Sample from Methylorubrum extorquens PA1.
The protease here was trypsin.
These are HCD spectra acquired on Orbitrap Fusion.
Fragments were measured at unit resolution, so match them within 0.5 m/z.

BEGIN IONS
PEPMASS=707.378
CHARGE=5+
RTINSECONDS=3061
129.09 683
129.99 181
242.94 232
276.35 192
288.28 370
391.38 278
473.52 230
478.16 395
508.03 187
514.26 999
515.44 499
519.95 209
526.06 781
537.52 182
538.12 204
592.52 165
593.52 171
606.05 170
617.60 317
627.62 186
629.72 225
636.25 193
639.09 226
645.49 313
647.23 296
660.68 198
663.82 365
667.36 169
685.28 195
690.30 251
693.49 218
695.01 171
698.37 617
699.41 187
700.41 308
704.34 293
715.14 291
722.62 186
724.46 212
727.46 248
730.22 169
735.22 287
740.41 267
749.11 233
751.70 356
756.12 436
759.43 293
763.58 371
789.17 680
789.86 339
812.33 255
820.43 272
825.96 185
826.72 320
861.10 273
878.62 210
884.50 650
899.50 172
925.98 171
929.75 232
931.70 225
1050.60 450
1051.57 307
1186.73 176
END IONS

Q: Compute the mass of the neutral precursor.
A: It comes to 3531.854 Da, via (m/z − 1.00728) × 5.

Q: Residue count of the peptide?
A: Peptide length = 34 residues.

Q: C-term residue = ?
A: R (arginine).

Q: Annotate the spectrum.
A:
b(2)++: 129.09
y(2): 288.28
b(10)++: 478.16
y(4): 514.26
y(10)++: 526.06
y(17)+++: 593.52
b(14)++: 693.49
y(14)++: 724.46
b(7): 740.41
y(22)+++: 789.17
y(23)+++: 826.72
b(25)+++: 861.10
b(17)++: 878.62
b(9): 884.50
y(10): 1050.60
y(10) M+1: 1051.57

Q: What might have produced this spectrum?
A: VRPESGNSGATLSEKLEKSDGVIKPPAGVDPEIR [0.99]

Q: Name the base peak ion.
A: The ion y(4) gives the peak at m/z 514.26; it corresponds to the last 4 residues (PEIR), charge 1+.

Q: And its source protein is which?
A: Serine/threonine protein kinase (KEC54_05000, A0AAX3WHY4), residues 51 to 84; it is shared, with other genes numbering 1.

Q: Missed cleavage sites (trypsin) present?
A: The sequence shows 2: after K15 and K18.

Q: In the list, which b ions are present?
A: b2, b7, b9, b10, b14, b17 and b25.